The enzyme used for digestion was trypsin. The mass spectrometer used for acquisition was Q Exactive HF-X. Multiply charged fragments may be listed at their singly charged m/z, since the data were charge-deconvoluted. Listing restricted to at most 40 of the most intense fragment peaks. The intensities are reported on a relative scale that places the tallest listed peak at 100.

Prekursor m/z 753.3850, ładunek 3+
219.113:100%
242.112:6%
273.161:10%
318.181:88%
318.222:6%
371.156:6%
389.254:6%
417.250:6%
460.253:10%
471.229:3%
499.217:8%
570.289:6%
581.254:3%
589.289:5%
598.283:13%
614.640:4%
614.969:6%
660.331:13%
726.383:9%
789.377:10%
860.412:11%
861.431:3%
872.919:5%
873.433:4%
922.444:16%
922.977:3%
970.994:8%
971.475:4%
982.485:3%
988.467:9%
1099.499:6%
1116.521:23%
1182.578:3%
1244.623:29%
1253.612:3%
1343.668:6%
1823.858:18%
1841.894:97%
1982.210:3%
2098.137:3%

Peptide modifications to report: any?
No, nothing to report.

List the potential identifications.
AFVVPGSEQVKQQAEAEGLDR
Posterior probability: 99%

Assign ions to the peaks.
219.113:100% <b2>
242.112:6% <internal PGS>
273.161:10% <n/a>
318.181:88% <b3>
318.222:6% <n/a>
371.156:6% <internal PGSE>
389.254:6% <a4>
417.250:6% <b4>
460.253:10% <y4>
471.229:3% <n/a>
499.217:8% <internal PGSEQ>
570.289:6% <n/a>
581.254:3% <n/a>
589.289:5% <y5>
598.283:13% <internal PGSEQV>
614.640:4% <n/a>
614.969:6% <n/a>
660.331:13% <y6>
726.383:9% <b14-18^2+>
789.377:10% <y7>
860.412:11% <y8>
861.431:3% <n/a>
872.919:5% <y16^2+>
873.433:4% <n/a>
922.444:16% <n/a>
922.977:3% <n/a>
970.994:8% <y18^2+>
971.475:4% <n/a>
982.485:3% <n/a>
988.467:9% <y9>
1099.499:6% <y10-17>
1116.521:23% <y10>
1182.578:3% <n/a>
1244.623:29% <y11>
1253.612:3% <n/a>
1343.668:6% <n/a>
1823.858:18% <n/a>
1841.894:97% <y17>
1982.210:3% <n/a>
2098.137:3% <n/a>

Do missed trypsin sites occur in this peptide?
Yes; the enzyme missed 1, after K11.

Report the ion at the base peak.
m/z 219.113 is due to b2, that is, the first 2 residues (AF), charge 1+.